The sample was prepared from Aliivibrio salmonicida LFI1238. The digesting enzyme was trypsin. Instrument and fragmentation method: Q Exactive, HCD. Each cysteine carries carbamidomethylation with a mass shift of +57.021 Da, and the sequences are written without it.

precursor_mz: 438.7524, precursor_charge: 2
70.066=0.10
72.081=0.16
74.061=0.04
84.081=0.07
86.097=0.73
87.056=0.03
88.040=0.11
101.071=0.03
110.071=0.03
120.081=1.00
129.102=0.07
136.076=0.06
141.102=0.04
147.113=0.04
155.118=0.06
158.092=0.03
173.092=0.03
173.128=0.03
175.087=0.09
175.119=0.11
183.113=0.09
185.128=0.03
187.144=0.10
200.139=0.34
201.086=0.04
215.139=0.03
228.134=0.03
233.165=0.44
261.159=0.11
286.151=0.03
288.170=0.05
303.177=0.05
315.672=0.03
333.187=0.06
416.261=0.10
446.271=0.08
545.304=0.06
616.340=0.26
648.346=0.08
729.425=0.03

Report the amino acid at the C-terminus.
Arginine, i.e. R.

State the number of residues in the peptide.
Number of residues: 8.

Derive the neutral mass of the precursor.
875.490 Da, calculated as (m/z − 1.00728) × 2.

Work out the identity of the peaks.
86.097,imm(L/I)
120.081,imm(F)
158.092,y1-NH3
173.092,int AE-CO
175.119,y1
185.128,int LA
201.086,int AE
233.165,a2
261.159,b2
286.151,y3-NH3
303.177,y3
416.261,y4
545.304,y5
616.340,y6
729.425,y7

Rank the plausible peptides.
1. FLAELGAR (99%)

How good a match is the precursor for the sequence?
Calc. m/z 438.7505, error +4.3 ppm.

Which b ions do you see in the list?
b2.

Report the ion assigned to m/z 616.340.
The signal at m/z 616.340 corresponds to y6, namely the last 6 residues (AELGAR), charge 1+.